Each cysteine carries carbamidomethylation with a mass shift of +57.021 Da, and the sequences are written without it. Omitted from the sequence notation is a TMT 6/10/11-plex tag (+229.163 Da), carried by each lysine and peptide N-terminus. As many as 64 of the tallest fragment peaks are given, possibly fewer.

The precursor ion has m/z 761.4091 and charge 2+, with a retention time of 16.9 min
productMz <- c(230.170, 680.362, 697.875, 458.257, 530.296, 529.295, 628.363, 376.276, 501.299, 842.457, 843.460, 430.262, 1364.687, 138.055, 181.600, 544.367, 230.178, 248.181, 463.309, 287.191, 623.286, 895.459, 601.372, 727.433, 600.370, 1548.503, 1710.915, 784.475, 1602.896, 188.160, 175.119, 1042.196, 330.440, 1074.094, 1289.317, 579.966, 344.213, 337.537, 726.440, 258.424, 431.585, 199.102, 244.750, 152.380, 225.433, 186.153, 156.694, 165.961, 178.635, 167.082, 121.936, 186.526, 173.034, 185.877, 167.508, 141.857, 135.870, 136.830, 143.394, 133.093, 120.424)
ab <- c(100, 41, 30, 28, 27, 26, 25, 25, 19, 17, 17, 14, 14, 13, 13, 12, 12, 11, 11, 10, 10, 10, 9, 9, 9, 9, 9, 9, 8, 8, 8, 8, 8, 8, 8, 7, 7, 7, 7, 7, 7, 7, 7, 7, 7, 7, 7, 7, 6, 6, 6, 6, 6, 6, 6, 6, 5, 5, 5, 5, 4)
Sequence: GGNAVVDGCSK [firm, 99%]
Chemical formula: C57[13C]8H110N16[15N]2O21S
Calculated monoisotopic mass: 1520.8023 Da
Intensity explained: 47%
Measured neutral mass: 1520.804 Da
Explained peaks:
y1 376.276
y2 463.309
y4 680.362
b1 287.191
b2 344.213
b3 458.257
b4 529.295
b5 628.363
b6 727.433
b7 842.457
a3 430.262
a4 501.299
a5 600.370
whole tag 230.170
b7 13C 843.460

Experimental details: The analysed material came from Rattus norvegicus. Conditions of this sample: material: whole brain. Cleavage enzyme: trypsin. For these measurements the instrument was Orbitrap Fusion and fragmentation was done by HCD.